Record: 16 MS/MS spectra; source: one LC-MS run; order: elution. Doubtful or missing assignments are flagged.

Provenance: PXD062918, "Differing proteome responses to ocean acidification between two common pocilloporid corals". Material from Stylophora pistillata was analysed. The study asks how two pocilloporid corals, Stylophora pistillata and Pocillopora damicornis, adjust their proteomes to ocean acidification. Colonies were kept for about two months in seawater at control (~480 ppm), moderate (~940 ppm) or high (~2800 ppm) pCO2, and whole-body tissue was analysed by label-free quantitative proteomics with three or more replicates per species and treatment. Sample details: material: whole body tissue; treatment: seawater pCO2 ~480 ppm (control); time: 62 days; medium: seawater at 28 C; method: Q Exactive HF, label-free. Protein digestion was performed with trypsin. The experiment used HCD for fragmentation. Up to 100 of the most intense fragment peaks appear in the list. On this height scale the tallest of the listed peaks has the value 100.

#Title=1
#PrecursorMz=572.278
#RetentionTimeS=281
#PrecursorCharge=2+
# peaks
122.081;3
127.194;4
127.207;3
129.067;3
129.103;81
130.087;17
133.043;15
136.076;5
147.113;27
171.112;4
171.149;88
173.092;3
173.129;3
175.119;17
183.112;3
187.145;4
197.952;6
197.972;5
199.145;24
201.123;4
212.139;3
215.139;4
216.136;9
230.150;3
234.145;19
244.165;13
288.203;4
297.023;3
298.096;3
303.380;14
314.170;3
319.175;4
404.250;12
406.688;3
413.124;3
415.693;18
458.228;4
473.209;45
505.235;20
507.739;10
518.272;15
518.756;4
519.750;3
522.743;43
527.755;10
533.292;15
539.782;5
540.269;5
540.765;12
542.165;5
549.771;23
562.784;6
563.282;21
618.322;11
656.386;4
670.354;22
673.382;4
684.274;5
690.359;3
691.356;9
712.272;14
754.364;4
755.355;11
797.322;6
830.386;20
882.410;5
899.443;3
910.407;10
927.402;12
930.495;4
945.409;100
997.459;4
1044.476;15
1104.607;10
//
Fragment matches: y1-H2O 129.10 | y1-NH3 130.09 | imm C(cam) 133.04 | y1 147.11 | internal GL 171.11 | a2 171.15 | internal LS-CO 173.13 | internal LS-H2O 183.11 | b2 199.15 | internal LS 201.12 | y2-H2O 216.14 | y2 234.15 | internal C[Carbamidomethyl]H 298.10 | b3 314.17 | y4 404.25 | y7-H2O^2+ 406.69 | internal DC[Carbamidomethyl]H 413.12 | y7^2+ 415.69 | y8^2+ 473.21 | y9^2+ 522.74 | y5 533.29 | internal DC[Carbamidomethyl]HE 542.17 | y6 670.35 | b7 797.32 | y7 830.39 | a8 882.41 | b8 910.41 | y8-H2O 927.40 | y8 945.41 | y9 1044.48
Peptide: VVDC[Carbamidomethyl]HEGLSK (very strong)
Formula: C47H78N14O17S

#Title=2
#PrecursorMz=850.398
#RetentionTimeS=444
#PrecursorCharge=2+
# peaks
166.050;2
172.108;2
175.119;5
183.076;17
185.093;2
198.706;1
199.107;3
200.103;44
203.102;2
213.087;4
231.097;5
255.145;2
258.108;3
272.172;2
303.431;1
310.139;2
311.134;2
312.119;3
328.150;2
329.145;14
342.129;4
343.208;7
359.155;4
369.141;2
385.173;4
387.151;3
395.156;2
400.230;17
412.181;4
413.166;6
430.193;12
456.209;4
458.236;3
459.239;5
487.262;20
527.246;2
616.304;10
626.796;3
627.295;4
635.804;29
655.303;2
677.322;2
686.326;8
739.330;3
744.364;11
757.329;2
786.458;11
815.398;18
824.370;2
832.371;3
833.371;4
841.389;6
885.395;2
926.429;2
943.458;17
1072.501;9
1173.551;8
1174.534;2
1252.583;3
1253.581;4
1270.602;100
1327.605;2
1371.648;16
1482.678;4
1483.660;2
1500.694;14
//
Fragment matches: a2 172.11 | y1 175.12 | b2-NH3 183.08 | internal SP 185.09 | internal TP 199.11 | b2 200.10 | internal ET-CO 203.10 | internal ET-H2O 213.09 | internal ET 231.10 | internal QE 258.11 | internal ETP-H2O 310.14 | b3-H2O 311.13 | b3-NH3 312.12 | internal ETP 328.15 | b3 329.15 | internal QET 359.16 | y3 400.23 | b4-H2O 412.18 | b4-NH3 413.17 | b4 430.19 | internal QETP 456.21 | y4 487.26 | b5 527.25 | y5 616.30 | y11-H2O^2+ 626.80 | y11-NH3^2+ 627.30 | y11^2+ 635.80 | internal PTEQAQ 655.30 | y12-H2O^2+ 677.32 | y12^2+ 686.33 | b7-H2O 739.33 | y6 744.36 | b7 757.33 | y7 815.40 | parent-H2O^2+ 841.39 | b8 885.40 | y8-NH3 926.43 | y8 943.46 | y9 1072.50 | y10 1173.55 | y11-H2O 1252.58 | y11-NH3 1253.58 | y11 1270.60 | y12 1371.65 | y13-H2O 1482.68 | y13-NH3 1483.66 | y13 1500.69
Peptide: AQETPTEQAQESPQR (very strong)
Formula: C68H110N22O29

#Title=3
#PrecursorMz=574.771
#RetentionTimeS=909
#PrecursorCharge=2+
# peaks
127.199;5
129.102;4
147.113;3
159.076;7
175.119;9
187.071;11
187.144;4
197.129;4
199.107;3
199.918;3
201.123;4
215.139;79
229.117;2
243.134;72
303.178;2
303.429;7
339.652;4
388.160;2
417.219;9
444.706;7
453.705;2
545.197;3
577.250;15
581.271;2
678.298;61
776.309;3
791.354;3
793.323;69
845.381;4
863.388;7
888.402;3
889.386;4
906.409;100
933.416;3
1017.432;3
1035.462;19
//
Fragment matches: y1 175.12 | internal LD-CO 201.12 | a2 215.14 | internal LD 229.12 | b2 243.13 | y2 303.18 | y5^2+ 339.65 | y6-H2O^2+ 388.16 | y3 417.22 | y7-H2O^2+ 444.71 | y7^2+ 453.71 | y4 577.25 | y5 678.30 | y6 793.32 | y7-H2O 888.40 | y7-NH3 889.39 | y7 906.41 | y8-H2O 1017.43
Peptide: LELDTC[Carbamidomethyl]NQR (very strong)
Formula: C45H77N15O18S

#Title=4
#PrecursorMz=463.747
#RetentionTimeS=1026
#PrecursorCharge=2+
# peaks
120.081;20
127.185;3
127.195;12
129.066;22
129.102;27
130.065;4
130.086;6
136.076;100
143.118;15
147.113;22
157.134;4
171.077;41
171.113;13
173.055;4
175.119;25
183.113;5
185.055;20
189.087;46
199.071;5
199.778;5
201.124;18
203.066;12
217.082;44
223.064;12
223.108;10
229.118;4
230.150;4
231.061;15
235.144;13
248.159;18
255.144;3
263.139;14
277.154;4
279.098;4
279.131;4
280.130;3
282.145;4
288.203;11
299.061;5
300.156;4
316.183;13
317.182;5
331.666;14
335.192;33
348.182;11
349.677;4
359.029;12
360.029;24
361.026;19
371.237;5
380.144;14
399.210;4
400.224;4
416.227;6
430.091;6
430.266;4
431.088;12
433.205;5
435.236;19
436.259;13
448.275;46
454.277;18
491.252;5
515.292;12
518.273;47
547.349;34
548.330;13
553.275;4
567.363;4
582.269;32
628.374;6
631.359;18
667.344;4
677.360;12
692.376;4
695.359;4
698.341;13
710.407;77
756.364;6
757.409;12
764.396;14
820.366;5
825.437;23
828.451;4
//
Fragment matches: y1-H2O 129.10 | y1-NH3 130.09 | imm Y 136.08 | y1 147.11 | a2 189.09 | b2-H2O 199.07 | b2 217.08 | y2-H2O 230.15 | y2 248.16 | y3-H2O 317.18 | y3 335.19 | b3 380.14 | y4-H2O 430.27 | y4 448.28 | internal DYVL 491.25 | y5 547.35 | y6 710.41 | y7 825.44
Peptide: TDYVLSTK (very strong)
Formula: C41H67N9O15

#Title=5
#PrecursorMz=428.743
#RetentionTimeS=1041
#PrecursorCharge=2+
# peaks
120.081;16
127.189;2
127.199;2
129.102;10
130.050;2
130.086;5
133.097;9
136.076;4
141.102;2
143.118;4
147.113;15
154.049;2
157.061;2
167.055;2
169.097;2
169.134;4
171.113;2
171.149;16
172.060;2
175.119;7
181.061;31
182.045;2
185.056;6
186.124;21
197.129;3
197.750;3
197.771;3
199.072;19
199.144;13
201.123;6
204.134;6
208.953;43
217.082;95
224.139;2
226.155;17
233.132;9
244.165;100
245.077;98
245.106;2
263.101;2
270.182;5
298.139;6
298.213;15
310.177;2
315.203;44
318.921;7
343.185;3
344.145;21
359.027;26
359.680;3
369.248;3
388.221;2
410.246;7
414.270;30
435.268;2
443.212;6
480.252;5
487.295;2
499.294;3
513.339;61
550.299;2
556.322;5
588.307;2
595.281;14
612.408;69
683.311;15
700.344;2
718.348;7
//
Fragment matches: y1-H2O 129.10 | y1-NH3 130.09 | internal AP-CO 141.10 | internal VA-CO 143.12 | y1 147.11 | internal AP 169.10 | internal VA 171.11 | internal VV-CO 171.15 | internal VV 199.14 | a2 217.08 | y2-H2O 226.16 | y2 244.17 | b2 245.08 | internal VVA 270.18 | internal VVV 298.21 | y3 315.20 | b3 344.15 | internal VVVA 369.25 | y4 414.27 | b4 443.21 | y5 513.34 | y6 612.41
Peptide: DEVVVAPK (very strong)
Formula: C38H65N9O13

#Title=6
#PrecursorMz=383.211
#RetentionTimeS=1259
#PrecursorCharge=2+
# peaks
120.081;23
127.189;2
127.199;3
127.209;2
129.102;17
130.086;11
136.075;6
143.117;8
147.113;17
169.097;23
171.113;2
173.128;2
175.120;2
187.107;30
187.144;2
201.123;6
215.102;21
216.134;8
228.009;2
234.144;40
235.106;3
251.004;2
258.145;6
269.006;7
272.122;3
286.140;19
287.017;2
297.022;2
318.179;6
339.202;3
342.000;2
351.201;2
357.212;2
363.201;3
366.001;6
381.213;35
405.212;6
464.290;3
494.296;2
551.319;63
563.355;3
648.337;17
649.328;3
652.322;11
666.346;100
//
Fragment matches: imm F 120.08 | y1-H2O 129.10 | y1-NH3 130.09 | internal GL-CO 143.12 | y1 147.11 | internal GL 171.11 | a2 187.11 | b2 215.10 | y2-H2O 216.13 | y2 234.14 | internal FS 235.11 | b3 272.12 | internal DGL 286.14 | internal GLF 318.18 | y3-H2O 363.20 | y3 381.21 | internal GLFS 405.21 | y4 494.30 | y5 551.32 | y6-H2O 648.34 | y6 666.35
Peptide: VDGLFSK (very strong)
Formula: C35H56N8O11

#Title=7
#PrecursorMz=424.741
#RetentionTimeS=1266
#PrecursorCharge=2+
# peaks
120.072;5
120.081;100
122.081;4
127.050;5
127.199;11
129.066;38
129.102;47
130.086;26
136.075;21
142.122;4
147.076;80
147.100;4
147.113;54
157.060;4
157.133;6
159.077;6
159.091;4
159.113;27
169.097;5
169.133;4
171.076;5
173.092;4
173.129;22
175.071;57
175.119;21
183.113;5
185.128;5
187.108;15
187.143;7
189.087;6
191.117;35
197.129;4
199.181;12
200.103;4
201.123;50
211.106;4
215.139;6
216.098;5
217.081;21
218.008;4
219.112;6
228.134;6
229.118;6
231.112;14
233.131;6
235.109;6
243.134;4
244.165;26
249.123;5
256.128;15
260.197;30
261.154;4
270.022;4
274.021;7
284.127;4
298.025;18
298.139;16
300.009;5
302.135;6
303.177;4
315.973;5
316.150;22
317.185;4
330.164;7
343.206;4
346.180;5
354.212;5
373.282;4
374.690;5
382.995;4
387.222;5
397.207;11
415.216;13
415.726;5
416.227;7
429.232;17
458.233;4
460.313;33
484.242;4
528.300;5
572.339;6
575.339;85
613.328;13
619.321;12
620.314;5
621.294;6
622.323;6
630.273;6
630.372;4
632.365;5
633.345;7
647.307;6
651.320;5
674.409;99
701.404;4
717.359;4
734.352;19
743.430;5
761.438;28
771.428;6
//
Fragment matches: y1-H2O 129.10 | y1-NH3 130.09 | a2 147.08 | y1 147.11 | b2-H2O 157.06 | b2 175.07 | b3-H2O 256.13 | y2 260.20 | internal DSL-H2O 298.14 | internal SVD 302.14 | internal DSL 316.15 | y3 373.28 | internal VDSL 415.22 | parent-NH3^2+ 416.23 | internal DSLI 429.23 | y4 460.31 | y5 575.34 | y6 674.41 | y7-H2O 743.43 | y7 761.44
Peptide: SSVDSLIK (very strong)
Formula: C36H65N9O14

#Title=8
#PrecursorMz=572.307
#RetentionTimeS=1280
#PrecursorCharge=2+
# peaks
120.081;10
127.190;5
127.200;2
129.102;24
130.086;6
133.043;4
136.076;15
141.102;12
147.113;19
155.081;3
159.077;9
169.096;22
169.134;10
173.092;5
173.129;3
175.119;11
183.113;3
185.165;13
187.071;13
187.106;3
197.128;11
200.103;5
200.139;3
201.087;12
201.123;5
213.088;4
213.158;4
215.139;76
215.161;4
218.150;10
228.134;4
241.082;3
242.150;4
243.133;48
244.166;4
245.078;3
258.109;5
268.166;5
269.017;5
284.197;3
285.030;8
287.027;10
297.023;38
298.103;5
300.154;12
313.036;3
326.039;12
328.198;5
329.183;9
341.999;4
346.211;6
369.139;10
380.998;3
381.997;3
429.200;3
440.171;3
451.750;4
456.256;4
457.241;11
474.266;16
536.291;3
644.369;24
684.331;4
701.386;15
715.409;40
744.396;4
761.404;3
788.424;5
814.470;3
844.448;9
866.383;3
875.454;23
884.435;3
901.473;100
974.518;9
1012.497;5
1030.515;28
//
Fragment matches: y1-H2O 129.10 | y1-NH3 130.09 | y1 147.11 | internal EG-CO 159.08 | internal EA-CO 173.09 | internal EG 187.07 | internal QA 200.10 | y2-H2O 200.14 | internal EA 201.09 | y2-NH3 201.12 | a2 215.14 | y2 218.15 | internal VQ 228.13 | internal AAV 242.15 | b2 243.13 | internal GEA 258.11 | b3 300.15 | y3-H2O 328.20 | y3-NH3 329.18 | y3 346.21 | b4 429.20 | y4-H2O 456.26 | y4-NH3 457.24 | y4 474.27 | y6 644.37 | y7 715.41 | y8 844.45 | y9 901.47 | y10-H2O 1012.50 | y10 1030.52
Peptide: IEGEAAVQQAK (very strong)
Formula: C48H82N14O18

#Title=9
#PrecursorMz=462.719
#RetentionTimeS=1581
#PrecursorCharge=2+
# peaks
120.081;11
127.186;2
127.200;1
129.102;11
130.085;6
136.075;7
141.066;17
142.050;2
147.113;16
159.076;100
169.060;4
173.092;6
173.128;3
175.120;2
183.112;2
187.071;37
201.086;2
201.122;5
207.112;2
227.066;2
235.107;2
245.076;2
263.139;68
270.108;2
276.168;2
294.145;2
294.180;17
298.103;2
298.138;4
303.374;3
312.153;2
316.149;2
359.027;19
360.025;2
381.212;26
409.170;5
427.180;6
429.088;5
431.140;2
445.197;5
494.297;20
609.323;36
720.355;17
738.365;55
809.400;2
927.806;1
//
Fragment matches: imm F 120.08 | y1-H2O 129.10 | y1-NH3 130.09 | y1 147.11 | a2 159.08 | b2-H2O 169.06 | internal AE-CO 173.09 | internal LS-CO 173.13 | internal LS-H2O 183.11 | b2 187.07 | internal AE 201.09 | internal LS 201.12 | internal SF-CO 207.11 | internal ED-H2O 227.07 | internal SF 235.11 | internal ED 245.08 | y2-H2O 276.17 | y2 294.18 | b3-H2O 298.10 | internal DLS-H2O 298.14 | internal DLS 316.15 | y3 381.21 | b4 431.14 | y4 494.30 | y5 609.32 | y6-H2O 720.36 | y6 738.37 | y7 809.40
Peptide: DAEDLSFK (very strong)
Formula: C40H61N9O16

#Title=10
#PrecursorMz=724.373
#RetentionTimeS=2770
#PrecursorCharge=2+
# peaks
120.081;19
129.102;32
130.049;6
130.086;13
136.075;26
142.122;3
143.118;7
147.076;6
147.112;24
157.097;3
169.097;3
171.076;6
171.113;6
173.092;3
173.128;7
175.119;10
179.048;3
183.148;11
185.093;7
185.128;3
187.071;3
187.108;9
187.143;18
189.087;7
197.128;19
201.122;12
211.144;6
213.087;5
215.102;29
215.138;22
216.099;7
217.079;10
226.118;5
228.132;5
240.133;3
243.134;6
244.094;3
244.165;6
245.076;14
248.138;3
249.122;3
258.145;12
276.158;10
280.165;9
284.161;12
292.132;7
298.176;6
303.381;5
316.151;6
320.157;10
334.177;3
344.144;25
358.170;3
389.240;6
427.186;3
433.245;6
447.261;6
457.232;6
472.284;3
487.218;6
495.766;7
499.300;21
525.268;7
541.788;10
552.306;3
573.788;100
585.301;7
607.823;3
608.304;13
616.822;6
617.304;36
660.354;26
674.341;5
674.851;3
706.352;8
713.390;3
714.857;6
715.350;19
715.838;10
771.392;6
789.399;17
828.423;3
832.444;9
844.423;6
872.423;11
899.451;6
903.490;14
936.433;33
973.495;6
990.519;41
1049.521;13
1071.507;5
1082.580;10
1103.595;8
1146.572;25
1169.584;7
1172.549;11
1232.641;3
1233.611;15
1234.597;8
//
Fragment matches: y1-H2O 129.10 | y1-NH3 130.09 | y1 147.11 | a2 187.14 | b2-H2O 197.13 | b2 215.14 | y2-H2O 258.15 | y2 276.16 | internal SPL-H2O 280.17 | b3-H2O 284.16 | internal SPL 298.18 | internal SVE 316.15 | internal PLM[Oxidation]E 487.22 | y9^2+ 525.27 | y10-CH4SO^2+ 541.79 | y10^2+ 573.79 | y11-H2O^2+ 608.30 | y11^2+ 617.30 | y6 660.35 | y7-H2O 771.39 | y7 789.40 | y8 936.43 | y9 1049.52 | y10 1146.57 | y11 1233.61
Peptide: ITSPLM[Oxidation]EPTSVEK (very strong)
Formula: C62H106N14O23S

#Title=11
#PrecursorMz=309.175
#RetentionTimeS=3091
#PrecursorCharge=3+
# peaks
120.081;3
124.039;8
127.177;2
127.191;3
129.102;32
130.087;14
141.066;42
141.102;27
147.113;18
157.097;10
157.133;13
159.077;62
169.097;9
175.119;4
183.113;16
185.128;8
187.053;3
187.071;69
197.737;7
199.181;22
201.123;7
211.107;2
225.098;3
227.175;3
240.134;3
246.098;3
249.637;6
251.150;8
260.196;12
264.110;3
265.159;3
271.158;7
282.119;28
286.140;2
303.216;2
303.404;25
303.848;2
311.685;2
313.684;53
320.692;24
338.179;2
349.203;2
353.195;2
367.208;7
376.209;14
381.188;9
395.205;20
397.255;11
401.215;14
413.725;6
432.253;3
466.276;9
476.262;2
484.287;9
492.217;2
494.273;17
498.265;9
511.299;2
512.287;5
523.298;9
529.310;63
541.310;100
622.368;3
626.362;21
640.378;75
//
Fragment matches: a2 129.10 | y1-NH3 130.09 | y1 147.11 | b2 157.10 | y2 260.20 | internal GSH-H2O 264.11 | y5^2+ 271.16 | internal GSH 282.12 | b3 286.14 | y6-H2O^2+ 311.69 | y6^2+ 320.69 | internal SHL 338.18 | y7-H2O^2+ 376.21 | internal VGSH 381.19 | internal GSHL 395.21 | y3 397.26 | y8^2+ 413.73 | y4-H2O 466.28 | y4 484.29 | y5-H2O 523.30 | y5 541.31 | y6-H2O 622.37 | y6 640.38
Peptide: VGEVGSHLK (very strong)
Formula: C40H68N12O13

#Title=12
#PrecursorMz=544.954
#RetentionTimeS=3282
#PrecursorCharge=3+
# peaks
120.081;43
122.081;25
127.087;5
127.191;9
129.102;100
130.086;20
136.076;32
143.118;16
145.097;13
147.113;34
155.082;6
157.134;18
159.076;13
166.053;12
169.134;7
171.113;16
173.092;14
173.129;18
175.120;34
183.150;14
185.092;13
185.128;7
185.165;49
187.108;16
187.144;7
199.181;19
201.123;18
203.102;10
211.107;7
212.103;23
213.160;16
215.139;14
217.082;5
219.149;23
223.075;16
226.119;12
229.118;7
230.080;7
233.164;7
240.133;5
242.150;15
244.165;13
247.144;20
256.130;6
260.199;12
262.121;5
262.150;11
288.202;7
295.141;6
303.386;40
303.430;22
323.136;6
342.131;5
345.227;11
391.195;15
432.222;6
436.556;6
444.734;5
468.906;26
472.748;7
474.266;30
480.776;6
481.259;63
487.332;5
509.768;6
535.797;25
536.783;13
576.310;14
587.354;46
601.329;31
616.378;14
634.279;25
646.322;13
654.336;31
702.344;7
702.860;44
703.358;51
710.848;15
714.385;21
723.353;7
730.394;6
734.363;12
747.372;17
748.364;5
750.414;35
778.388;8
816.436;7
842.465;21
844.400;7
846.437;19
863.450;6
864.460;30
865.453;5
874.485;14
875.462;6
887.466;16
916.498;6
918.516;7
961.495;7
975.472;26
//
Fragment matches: y1 175.12 | a2 185.17 | b2 213.16 | y3 432.22 | b11^2+ 601.33 | y5 634.28 | y11^2+ 646.32 | y12-NH3^2+ 702.34 | y12^2+ 710.85 | y6 747.37 | y7 846.44 | y8 975.47
Peptide: LVESTKEVLSDEQR (very strong)
Formula: C68H117N19O27

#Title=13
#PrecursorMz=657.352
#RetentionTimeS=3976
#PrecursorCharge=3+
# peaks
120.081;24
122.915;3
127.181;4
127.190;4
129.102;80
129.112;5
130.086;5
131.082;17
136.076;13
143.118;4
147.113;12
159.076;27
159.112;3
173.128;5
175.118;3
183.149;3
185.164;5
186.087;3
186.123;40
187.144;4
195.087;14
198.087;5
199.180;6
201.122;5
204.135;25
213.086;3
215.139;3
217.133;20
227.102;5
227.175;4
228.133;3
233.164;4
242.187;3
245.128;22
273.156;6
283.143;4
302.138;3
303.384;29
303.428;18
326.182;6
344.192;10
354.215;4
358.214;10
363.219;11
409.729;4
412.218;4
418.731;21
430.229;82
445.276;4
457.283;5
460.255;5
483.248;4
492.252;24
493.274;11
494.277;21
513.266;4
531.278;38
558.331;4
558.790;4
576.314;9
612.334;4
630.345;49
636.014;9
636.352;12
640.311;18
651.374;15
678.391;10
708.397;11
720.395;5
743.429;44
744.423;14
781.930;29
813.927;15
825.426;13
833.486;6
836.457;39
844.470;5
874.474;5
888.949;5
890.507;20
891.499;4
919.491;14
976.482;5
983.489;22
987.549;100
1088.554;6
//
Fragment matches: imm F 120.08 | y1-H2O 129.10 | y1-NH3 130.09 | a2 131.08 | y1 147.11 | b2 159.08 | internal VT-CO 173.13 | internal GQ 186.09 | y2-H2O 186.12 | b3-H2O 198.09 | internal VT 201.12 | y2 204.14 | internal PF-CO 217.13 | internal PE 227.10 | internal PF 245.13 | internal SGK 273.16 | b4-H2O 326.18 | b4 344.19 | internal PFL 358.21 | y7-H2O^2+ 363.22 | b9-H2O^2+ 409.73 | y4-H2O 412.22 | b9^2+ 418.73 | y4 430.23 | internal PFLV 457.28 | b10-H2O^2+ 483.25 | b10^2+ 492.25 | internal PPLGQ 493.27 | y9^2+ 494.28 | y5-H2O 513.27 | y5 531.28 | internal PFLVT 558.33 | y10-H2O^2+ 558.79 | y6-H2O 612.33 | y6 630.35 | parent-CH4SO^3+ 636.01 | parent-CH4SO^3+ isotope 636.35 | internal PPLGQM[Oxidation] 640.31 | b7 651.37 | b8 708.40 | b14^2+ 720.40 | y7 743.43 | y15-CH4SO^2+ 781.93 | y15^2+ 813.93 | b9 836.46 | y8 890.51 | b10-CH4SO 919.49 | b10 983.49 | y9 987.55
Peptide: ASGKPPLGQM[Oxidation]PFLVTPEGK (weak); alternatively ASGKPPLGQM[Oxidation]PFIVTPEGK (weak)

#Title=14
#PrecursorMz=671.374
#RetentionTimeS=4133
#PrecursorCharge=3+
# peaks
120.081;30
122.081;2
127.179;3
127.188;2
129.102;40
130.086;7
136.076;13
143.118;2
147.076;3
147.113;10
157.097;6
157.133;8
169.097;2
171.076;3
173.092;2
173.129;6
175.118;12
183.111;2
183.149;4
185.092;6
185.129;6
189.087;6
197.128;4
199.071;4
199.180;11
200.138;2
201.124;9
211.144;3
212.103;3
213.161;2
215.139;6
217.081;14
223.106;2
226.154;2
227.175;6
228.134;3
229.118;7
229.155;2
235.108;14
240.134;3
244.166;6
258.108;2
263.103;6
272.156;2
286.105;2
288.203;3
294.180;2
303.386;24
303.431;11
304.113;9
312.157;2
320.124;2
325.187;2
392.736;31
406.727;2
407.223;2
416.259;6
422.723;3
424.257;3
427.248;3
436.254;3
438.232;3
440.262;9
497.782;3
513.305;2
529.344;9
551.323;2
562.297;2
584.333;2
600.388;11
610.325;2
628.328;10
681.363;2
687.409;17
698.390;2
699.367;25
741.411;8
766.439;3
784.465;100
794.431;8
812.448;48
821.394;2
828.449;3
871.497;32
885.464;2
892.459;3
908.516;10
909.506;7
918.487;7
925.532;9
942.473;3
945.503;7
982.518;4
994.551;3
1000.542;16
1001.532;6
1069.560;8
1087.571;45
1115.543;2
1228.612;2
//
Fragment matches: internal SP-CO 157.10 | a2 157.13 | internal IS-CO 173.13 | y1 175.12 | internal IS-H2O 183.11 | internal SP 185.09 | b2 185.13 | internal SE-CO 189.09 | internal SE-H2O 199.07 | internal II-CO 199.18 | internal IS 201.12 | internal SE 217.08 | internal II 227.18 | internal DI 229.12 | internal AAD 258.11 | internal SES-H2O 286.11 | y2 288.20 | internal SES 304.11 | y7^2+ 392.74 | b8^2+ 406.73 | y3 416.26 | b4-H2O 424.26 | y8-H2O^2+ 427.25 | y8^2+ 436.25 | b10-H2O^2+ 497.78 | b5 513.31 | y4 529.34 | b11-H2O^2+ 562.30 | b6 584.33 | y5 600.39 | b7-H2O 681.36 | y6 687.41 | b7 699.37 | y7 784.47 | b8-H2O 794.43 | b8 812.45 | y8 871.50 | b9-NH3 908.52 | b9 925.53 | y9-H2O 982.52 | b10-H2O 994.55 | y9 1000.54 | y10-H2O 1069.56 | y10 1087.57
Peptide: ALKEAADIISESPSALQLR (very strong)
Formula: C87H150N24O30

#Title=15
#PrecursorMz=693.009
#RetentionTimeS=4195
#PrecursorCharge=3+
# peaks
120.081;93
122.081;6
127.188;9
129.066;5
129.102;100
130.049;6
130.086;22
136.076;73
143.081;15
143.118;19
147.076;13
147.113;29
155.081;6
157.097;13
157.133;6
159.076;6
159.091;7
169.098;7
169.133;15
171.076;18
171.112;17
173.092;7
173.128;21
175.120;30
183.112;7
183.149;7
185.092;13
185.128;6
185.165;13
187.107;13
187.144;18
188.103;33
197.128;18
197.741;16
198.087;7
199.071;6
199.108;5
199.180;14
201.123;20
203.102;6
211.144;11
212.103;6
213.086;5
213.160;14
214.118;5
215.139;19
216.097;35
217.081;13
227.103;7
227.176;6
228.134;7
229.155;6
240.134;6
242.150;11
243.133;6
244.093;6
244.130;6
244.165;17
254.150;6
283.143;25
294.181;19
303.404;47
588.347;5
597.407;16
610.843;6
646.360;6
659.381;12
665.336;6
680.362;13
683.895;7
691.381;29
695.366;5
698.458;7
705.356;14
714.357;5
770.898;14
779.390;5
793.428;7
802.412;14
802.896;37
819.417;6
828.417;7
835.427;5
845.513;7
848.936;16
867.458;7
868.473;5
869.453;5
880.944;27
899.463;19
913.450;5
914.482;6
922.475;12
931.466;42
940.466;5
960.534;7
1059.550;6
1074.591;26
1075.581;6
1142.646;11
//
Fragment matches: imm F 120.08 | y1-H2O 129.10 | y1-NH3 130.09 | y1 147.11 | a2 188.10 | b2-H2O 198.09 | b2-NH3 199.07 | b2 216.10 | internal GVS 244.13 | y2 294.18 | y13-CH4SO^2+ 770.90 | y6 802.41 | y13^2+ 802.90 | y7-CH4SO 867.46 | y15^2+ 880.94 | y7-H2O 913.45 | y7 931.47 | y8 1059.55
Peptide: NTTGVSEDTLKEFTIM[Oxidation]FK (strong)
Formula: C91H145N21O32S

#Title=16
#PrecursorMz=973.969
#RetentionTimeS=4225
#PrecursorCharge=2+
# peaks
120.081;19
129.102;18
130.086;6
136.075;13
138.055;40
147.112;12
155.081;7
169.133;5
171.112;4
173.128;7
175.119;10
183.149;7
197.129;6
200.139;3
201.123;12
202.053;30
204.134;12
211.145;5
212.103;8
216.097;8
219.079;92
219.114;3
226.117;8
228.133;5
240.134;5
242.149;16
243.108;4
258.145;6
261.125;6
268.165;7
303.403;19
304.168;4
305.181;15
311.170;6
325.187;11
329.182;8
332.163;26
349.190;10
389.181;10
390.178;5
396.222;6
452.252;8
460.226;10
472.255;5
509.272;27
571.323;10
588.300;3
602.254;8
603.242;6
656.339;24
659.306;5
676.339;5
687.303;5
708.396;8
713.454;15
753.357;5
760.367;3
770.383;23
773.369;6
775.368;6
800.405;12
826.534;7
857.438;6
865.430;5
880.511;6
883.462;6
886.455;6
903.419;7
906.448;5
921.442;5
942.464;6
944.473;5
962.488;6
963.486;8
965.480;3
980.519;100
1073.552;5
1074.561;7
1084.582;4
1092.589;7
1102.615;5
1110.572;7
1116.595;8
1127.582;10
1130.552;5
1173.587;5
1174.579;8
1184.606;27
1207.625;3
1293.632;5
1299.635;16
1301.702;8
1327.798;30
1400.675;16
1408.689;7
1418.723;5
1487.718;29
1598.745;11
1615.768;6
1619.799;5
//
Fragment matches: imm F 120.08 | y1-H2O 129.10 | y1-NH3 130.09 | y1 147.11 | b2-CH4SO 155.08 | internal PL-CO 183.15 | internal LN-CO 200.14 | y2 204.13 | internal PL 211.15 | internal QS 216.10 | b2 219.08 | internal LN 228.13 | internal IQ 242.15 | internal M[Oxidation]I 261.13 | b3-CH4SO 268.17 | a3 304.17 | y3 305.18 | internal IQS-H2O 311.17 | internal PLN 325.19 | internal IQS 329.18 | b3 332.16 | b4-CH4SO 396.22 | y4 452.25 | b4 460.23 | internal FPLN 472.26 | y5 509.27 | y6 656.34 | y7-NH3 753.36 | y7 770.38 | y8 883.46 | b9-CH4SO 903.42 | y9-NH3 963.49 | y9 980.52 | y10-NH3 1110.57 | y10 1127.58 | y11 1184.61 | y12 1299.64 | y13 1400.68 | y14 1487.72 | y15-NH3 1598.75 | y15 1615.77
Peptide: AM[Oxidation]IQSTDGFPLNFGFTGK (very strong)
Formula: C88H131N21O27S